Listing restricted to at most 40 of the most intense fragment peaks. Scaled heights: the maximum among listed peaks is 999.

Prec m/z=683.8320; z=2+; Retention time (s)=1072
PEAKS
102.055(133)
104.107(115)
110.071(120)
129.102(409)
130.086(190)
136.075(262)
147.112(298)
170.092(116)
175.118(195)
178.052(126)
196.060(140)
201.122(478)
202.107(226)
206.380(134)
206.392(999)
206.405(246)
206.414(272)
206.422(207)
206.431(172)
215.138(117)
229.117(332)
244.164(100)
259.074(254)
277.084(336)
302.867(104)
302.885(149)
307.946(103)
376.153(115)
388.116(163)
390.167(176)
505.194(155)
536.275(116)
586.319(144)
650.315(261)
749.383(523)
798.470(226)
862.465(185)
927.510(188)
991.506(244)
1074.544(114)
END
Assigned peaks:
- 102.055: imm(E)
- 129.102: y1-H2O
- 130.086: y1-NH3
- 147.112: y1
- 201.122: a2
- 229.117: b2
- 376.153: b3
- 390.167: internal-M(ox)EI
- 505.194: b4
- 536.275: y4
- 586.319: y5-CH4SO
- 650.315: y5
- 749.383: y6
- 798.470: y7-CH4SO
- 862.465: y7
- 927.510: y8-CH4SO
- 991.506: y8
- 1074.544: y9-CH4SO
Peptide matches:
  VEM(ox)EIVNM(ox)LEK (almost certain)
Chemical formula: C57H99N13O21S2 | Calculated mass: 1365.6520 Da | Bonds covered: 7 of 10 | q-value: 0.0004 | Organism: Mus musculus

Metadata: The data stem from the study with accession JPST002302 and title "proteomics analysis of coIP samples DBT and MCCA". Sample origin: Mus musculus. Sample conditions: treatment: anti-MCCA antibody pull-down. Digestion enzyme: trypsin. Instrument: Q Exactive; fragmentation: HCD.